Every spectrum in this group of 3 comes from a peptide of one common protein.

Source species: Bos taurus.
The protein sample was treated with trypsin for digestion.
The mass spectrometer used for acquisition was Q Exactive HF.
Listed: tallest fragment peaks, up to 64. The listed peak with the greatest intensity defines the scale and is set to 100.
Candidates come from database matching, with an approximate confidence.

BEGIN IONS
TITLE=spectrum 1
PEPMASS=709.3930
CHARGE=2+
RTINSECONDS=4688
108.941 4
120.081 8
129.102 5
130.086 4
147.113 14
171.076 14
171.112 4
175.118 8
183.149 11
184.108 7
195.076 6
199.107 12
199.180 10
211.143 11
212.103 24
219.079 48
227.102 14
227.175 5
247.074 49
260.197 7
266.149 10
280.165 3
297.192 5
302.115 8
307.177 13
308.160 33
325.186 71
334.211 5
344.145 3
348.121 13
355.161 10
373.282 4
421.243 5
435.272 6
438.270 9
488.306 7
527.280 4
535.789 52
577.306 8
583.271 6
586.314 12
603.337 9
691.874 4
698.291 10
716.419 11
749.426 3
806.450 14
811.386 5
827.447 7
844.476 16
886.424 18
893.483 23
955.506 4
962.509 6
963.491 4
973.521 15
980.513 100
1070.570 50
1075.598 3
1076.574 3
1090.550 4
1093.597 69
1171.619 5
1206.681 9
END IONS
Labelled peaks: 120.08 (imm F), 175.12 (y1), 183.15 (int PI-CO), 184.11 (a2), 195.08 (b2-NH3), 199.18 (int II-CO), 211.14 (int PI), 212.10 (b2), 227.18 (int II), 297.19 (a3), 307.18 (b3-H2O), 308.16 (b3-NH3), 325.19 (b3), 421.24 (b4-NH3), 435.27 (y3), 438.27 (b4), 749.43 (y6), 806.45 (y7), 893.48 (y8), 962.51 (y9-H2O), 963.49 (y9-NH3), 980.51 (y9), 1076.57 (y10-NH3), 1093.60 (y10), 1206.68 (y11)
What it could be: {"NPIISSGNSLFLR": "99%"}
Probably mixed in: DMTPEQLDDILK (2+), giving 147.11 (y1), 247.07 (b2), 260.20 (y2), 348.12 (b3), 373.28 (y3), 488.31 (y4), 603.34 (y5), 716.42 (y6), 844.48 (y7), 973.52 (y8), 1070.57 (y9), 1171.62 (y10)

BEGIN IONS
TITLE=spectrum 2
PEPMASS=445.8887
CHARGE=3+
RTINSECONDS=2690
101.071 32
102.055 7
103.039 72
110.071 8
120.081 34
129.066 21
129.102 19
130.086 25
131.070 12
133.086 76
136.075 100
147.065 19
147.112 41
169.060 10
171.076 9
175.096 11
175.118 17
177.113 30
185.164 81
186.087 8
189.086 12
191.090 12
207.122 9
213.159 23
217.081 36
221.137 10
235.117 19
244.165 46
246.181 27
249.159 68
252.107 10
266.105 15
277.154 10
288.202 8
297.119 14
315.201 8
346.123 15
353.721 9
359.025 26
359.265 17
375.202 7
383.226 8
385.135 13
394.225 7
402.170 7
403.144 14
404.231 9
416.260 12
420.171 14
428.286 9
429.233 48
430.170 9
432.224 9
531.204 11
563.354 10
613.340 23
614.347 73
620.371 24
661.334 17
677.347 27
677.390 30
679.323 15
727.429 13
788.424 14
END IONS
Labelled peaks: 101.07 (imm Q), 102.06 (imm E), 120.08 (imm F), 129.10 (y1-H2O), 130.09 (y1-NH3), 147.11 (y1), 189.09 (a2), 217.08 (b2), 246.18 (y2), 346.12 (b3), 359.27 (y3), 375.20 (int GGFL), 385.14 (b4-H2O), 403.14 (b4), 531.20 (b5), 563.35 (y5), 620.37 (y6), 677.39 (y7), 788.42 (y8-NH3)
What it could be: {"TDEGQQGGGFLVK": "99%"}

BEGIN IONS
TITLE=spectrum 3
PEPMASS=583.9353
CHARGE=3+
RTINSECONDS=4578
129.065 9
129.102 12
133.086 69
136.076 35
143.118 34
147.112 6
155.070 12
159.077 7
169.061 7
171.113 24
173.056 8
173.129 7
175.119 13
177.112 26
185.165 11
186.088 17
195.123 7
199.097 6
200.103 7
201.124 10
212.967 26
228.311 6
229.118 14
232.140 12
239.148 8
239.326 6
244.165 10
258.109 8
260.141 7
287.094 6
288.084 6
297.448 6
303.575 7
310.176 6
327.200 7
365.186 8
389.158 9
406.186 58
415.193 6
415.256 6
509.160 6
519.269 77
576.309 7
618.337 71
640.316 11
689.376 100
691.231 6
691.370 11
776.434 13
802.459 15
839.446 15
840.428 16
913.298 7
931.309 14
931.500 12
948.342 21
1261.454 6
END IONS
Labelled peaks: 143.12 (int AV-CO), 171.11 (int AV), 173.06 (b2), 175.12 (y1), 200.10 (int AQ), 232.14 (y2), 258.11 (int QE), 260.14 (y4^2), 288.08 (b3), 389.16 (y3-NH3), 406.19 (y3), 519.27 (y4), 618.34 (y5), 689.38 (y6), 691.23 (b7), 802.46 (y7), 931.31 (b9-NH3), 931.50 (y8), 948.34 (b9)
What it could be: {"DGDNSMAQELAVLC(pam)GR": "99%"}

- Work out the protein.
  Cubilin (CUBN, F1MKV7).